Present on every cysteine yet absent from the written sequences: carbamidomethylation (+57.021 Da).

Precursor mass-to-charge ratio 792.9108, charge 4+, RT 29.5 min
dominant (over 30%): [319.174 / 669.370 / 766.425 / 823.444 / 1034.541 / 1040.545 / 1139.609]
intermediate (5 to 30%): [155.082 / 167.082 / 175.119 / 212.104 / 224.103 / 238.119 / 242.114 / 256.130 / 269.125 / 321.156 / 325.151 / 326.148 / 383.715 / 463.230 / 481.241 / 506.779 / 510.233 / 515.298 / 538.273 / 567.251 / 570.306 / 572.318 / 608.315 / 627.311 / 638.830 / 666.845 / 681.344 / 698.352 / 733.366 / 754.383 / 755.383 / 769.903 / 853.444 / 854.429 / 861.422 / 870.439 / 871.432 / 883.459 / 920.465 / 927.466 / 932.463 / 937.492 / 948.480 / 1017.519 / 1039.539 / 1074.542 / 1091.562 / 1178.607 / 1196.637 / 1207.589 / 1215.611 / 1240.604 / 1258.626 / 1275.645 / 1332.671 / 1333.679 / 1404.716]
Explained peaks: 766.425 -> y8, 669.370 -> y7, 823.444 -> y9, 1034.541 -> y11, 319.174 -> y3, 1139.609 -> b12, 1040.545 -> b11, 383.715 -> y8(2+), 515.298 -> y5, 572.318 -> y6, 1196.637 -> b13, 155.082 -> GP internal, 1091.562 -> y12, 224.103 -> GPS-H2O internal, 1275.645 -> y14, 1333.679 -> y15 isotope, 212.104 -> PN internal, 1332.671 -> y15, 937.492 -> y10, 1178.607 -> y13, 175.119 -> y1, 870.439 -> b9, 269.125 -> GPN internal, 927.466 -> b10, 1017.519 -> y11-NH3, 256.130 -> GPT internal, 666.845 -> y15(2+), 238.119 -> GPT-H2O internal, 326.148 -> GPNG internal, 883.459 -> b20(2+), 242.114 -> GPS internal, 638.830 -> b14-NH3(2+), 510.233 -> PSGPNG internal, 1039.539 -> b24(2+), 920.465 -> y10-NH3, 1074.542 -> y12-NH3, 463.230 -> PNGPP internal, 1404.716 -> y32-NH3(2+), 1258.626 -> y14-NH3, 769.903 -> b17(2+), 1207.589 -> y28(2+), 570.306 -> b12(2+)
ID: GTKGPKGEN[Deamidated]GIVGPTGSVGAAGPSGPNGPPGPVGSR, 0.65
Precursor neutral mass: 3167.614 Da

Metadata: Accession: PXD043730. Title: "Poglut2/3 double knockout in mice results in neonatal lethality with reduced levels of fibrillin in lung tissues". Source species: Mus musculus. The proteins had been digested by trypsin. Instrument used: Q Exactive. Fragmentation used: HCD.